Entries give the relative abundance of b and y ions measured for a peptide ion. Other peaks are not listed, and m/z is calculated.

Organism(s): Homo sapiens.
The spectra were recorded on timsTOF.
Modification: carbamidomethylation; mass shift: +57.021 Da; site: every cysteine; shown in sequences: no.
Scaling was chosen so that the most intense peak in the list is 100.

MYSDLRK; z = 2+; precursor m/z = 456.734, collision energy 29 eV
303.214: I = 22 "y2+" / 382.143: I = 31 "b3+"
416.298: I = 100 "y3+" / 531.325: I = 25 "y4+"
618.357: I = 44 "y5+" / 781.420: I = 23 "y6+"

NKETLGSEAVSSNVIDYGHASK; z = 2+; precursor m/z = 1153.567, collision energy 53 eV
499.262: I = 100 "y5+" / 586.320: I = 43 "b5+"
662.326: I = 20 "y6+" / 730.373: I = 57 "b7+"
777.353: I = 47 "y7+" / 1116.553: I = 50 "b11+"
1277.612: I = 9 "y12+" / 1376.680: I = 16 "y13+"

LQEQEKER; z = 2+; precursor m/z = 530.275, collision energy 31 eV
242.150: I = 40 "b2+" / 304.162: I = 35 "y2+"
432.257: I = 81 "y3+" / 561.299: I = 85 "y4+"
689.358: I = 24 "y5+" / 818.400: I = 100 "y6+"
885.431: I = 34 "b7+" / 946.459: I = 18 "y7+"

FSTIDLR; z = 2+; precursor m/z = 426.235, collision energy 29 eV
288.203: I = 34 "y2+" / 403.230: I = 20 "y3+"
516.314: I = 63 "y4+" / 617.362: I = 100 "y5+"
704.394: I = 15 "y6+"

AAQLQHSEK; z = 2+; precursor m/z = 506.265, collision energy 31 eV
271.140: I = 72 "b3+" / 276.155: I = 86 "y2+"
363.187: I = 100 "y3+" / 500.246: I = 45 "y4+"
628.305: I = 54 "y5+" / 649.342: I = 31 "b6+"
741.389: I = 87 "y6+" / 865.416: I = 54 "b8+"
869.448: I = 27 "y7+" / 940.485: I = 39 "y8+"

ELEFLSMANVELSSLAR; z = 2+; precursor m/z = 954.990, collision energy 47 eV
372.177: I = 45 "b3+" / 519.245: I = 100 "b4+"
533.304: I = 49 "y5+" / 632.329: I = 36 "b5+"
646.388: I = 45 "y6+" / 719.361: I = 52 "b6+"
775.431: I = 61 "y7+" / 874.499: I = 36 "y8+"
921.439: I = 22 "b8+" / 988.542: I = 50 "y9+"
1059.579: I = 19 "y10+" / 1190.620: I = 7 "y11+"
1277.652: I = 34 "y12+"

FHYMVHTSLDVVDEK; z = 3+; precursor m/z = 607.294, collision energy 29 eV
276.155: I = 61 "y2+" / 285.135: I = 51 "b2+"
391.182: I = 10 "y3+" / 408.187: I = 100 "b6++"
448.198: I = 58 "b3+" / 458.710: I = 90 "b7++"
490.251: I = 70 "y4+" / 571.788: I = 82 "y10++"
579.238: I = 96 "b4+" / 621.322: I = 94 "y11++"
665.816: I = 54 "b11++" / 678.307: I = 37 "b5+"
686.842: I = 98 "y12++" / 704.346: I = 54 "y6+"
715.350: I = 68 "b12++" / 768.374: I = 88 "y13++"
772.864: I = 90 "b13++" / 815.366: I = 39 "b6+"
817.430: I = 51 "y7+" / 904.462: I = 68 "y8+"
1005.510: I = 100 "y9+"

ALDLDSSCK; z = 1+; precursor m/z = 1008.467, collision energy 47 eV
394.175: I = 91 "y3+" / 481.208: I = 100 "y4+"
528.266: I = 84 "b5+" / 596.234: I = 43 "y5+"
709.319: I = 22 "y6+" / 824.345: I = 51 "y7+"

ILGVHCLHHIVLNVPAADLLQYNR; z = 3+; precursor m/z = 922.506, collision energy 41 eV
284.197: I = 59 "b3+" / 534.282: I = 68 "b9++"
580.284: I = 17 "y4+" / 580.807: I = 81 "y10++"
590.824: I = 41 "b10++" / 640.358: I = 40 "b11++"
696.900: I = 74 "b12++" / 743.904: I = 35 "y13++"
753.922: I = 100 "b13++" / 793.438: I = 46 "b7+"
803.456: I = 77 "b14++" / 921.479: I = 42 "y7+"
930.498: I = 40 "b8+" / 992.516: I = 6 "y8+"
1063.553: I = 20 "y9+" / 1093.617: I = 32 "b20++"
1160.606: I = 26 "y10+" / 1486.801: I = 13 "y13+"

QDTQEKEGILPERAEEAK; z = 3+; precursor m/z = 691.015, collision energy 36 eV
218.150: I = 37 "y2+" / 244.093: I = 60 "b2+"
465.238: I = 100 "y8++" / 473.199: I = 22 "b4+"
521.780: I = 38 "y9++" / 606.833: I = 58 "y11++"
671.354: I = 59 "y12++" / 735.402: I = 13 "y13++"
799.923: I = 71 "y14++" / 832.416: I = 26 "y7+"
859.379: I = 30 "b7+" / 863.952: I = 60 "y15++"
914.476: I = 34 "y16++" / 916.401: I = 72 "b8+"
927.447: I = 67 "b16++" / 929.469: I = 62 "y8+"
962.966: I = 18 "b17++" / 971.989: I = 50 "y17++"
1029.485: I = 41 "b9+" / 1042.553: I = 60 "y9+"
1212.658: I = 16 "y11+"

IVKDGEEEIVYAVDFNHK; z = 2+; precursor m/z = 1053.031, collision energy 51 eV
284.172: I = 43 "y2+" / 341.255: I = 66 "b3+"
456.282: I = 85 "b4+" / 545.283: I = 100 "y4+"
642.346: I = 39 "b6+" / 660.310: I = 71 "y5+"
759.378: I = 31 "y6+" / 830.416: I = 35 "y7+"
900.431: I = 34 "b8+" / 993.479: I = 46 "y8+"
1013.515: I = 70 "b9+" / 1092.547: I = 57 "y9+"

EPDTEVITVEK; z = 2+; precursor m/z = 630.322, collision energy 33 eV
375.224: I = 43 "y3+" / 476.271: I = 69 "y4+"
589.356: I = 100 "y5+" / 688.424: I = 39 "y6+"
817.467: I = 57 "y7+" / 918.514: I = 40 "y8+"
1033.541: I = 46 "y9+"